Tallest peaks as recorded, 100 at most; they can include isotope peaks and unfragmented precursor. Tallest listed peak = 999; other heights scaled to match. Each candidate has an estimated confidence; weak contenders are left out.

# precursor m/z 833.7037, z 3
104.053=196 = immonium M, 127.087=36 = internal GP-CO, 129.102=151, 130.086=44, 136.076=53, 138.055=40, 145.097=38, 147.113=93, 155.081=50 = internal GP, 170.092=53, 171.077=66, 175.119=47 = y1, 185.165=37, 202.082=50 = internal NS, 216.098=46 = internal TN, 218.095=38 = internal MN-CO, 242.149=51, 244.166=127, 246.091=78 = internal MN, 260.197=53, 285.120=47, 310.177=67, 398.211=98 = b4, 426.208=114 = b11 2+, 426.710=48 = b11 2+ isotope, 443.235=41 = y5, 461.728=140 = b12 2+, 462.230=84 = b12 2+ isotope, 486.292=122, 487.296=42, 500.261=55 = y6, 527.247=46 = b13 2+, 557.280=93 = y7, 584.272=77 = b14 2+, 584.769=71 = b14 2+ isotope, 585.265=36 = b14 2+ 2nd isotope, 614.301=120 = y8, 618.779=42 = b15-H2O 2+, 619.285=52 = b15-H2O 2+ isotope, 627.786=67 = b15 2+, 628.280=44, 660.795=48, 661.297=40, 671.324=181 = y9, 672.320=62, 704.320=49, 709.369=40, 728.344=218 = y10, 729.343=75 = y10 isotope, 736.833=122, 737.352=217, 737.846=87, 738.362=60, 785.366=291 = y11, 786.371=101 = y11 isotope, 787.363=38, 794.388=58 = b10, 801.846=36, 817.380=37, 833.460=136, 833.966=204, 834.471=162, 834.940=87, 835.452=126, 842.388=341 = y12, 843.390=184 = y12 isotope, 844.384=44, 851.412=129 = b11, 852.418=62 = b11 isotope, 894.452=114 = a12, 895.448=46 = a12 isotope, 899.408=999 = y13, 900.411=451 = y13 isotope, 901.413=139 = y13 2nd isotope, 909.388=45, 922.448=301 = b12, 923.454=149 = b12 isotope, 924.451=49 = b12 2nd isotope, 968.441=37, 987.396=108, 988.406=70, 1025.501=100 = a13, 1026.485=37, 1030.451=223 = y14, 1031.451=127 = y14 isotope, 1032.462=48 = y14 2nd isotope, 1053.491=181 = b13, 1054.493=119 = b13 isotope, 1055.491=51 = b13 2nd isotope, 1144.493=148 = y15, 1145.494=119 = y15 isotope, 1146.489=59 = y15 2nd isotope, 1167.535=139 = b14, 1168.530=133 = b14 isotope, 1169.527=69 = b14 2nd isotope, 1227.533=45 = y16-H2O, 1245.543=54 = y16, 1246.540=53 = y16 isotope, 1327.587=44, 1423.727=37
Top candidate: SGPRPGGGAGGAMNSTNMGGGGGGGGGGGPR [secure]
Modified residues: none | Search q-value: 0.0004

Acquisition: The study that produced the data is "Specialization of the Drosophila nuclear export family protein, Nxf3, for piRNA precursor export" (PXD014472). The sample was sourced from Drosophila melanogaster. Digest: trypsin. Data were collected with HCD fragmentation on Q Exactive HF.